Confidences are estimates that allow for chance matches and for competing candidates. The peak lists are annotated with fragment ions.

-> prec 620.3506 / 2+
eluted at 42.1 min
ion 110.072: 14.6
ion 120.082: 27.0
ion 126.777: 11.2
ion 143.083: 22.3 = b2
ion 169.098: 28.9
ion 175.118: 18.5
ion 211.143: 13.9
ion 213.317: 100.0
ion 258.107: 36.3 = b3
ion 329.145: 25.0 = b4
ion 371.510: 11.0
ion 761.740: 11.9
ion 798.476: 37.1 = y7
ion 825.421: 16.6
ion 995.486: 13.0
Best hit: AADALPIEQIAK (strong)
PTMs: none
Chemical formula: C55H94N14O18
Monoisotopic mass: 1238.6871 Da
Error: -0.3 ppm
Species: Mycobacterium tuberculosis

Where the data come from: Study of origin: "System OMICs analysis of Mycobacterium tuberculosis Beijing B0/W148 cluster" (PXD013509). In terms of species, the sample is from Mycobacterium tuberculosis. Recorded for this sample: material: cells; medium: Middlebrook 7H9 with OADC; extract: whole-cell lysate, in-gel trypsin digest. The proteins underwent trypsin digestion. The instrument used was Q Exactive.